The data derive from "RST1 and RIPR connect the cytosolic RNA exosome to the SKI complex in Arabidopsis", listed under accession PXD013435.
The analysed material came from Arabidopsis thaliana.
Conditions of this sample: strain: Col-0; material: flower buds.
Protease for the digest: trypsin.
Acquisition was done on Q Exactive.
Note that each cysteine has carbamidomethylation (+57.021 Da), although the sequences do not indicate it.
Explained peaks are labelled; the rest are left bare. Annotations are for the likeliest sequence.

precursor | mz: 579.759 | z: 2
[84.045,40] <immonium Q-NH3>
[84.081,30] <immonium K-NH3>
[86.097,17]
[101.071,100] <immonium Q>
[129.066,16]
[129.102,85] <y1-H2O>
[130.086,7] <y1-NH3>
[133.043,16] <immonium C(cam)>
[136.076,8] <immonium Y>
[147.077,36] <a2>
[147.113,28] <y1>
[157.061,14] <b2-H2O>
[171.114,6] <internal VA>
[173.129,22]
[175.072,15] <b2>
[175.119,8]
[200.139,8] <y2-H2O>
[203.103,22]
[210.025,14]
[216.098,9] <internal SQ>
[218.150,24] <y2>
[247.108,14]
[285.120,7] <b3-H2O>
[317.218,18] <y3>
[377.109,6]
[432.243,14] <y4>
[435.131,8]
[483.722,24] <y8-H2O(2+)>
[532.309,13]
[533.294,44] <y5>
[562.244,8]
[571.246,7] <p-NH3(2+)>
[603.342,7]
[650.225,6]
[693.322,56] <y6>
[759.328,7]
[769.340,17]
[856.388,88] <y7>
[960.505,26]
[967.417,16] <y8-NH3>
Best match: SSQYCTDVAK
Confidence in the match: firm
Modified residues: only the fixed ones; Intensity explained: 77%; Bond coverage: 8 of 9; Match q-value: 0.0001; Measured neutral mass: 1157.503 Da; Order taken from the database: none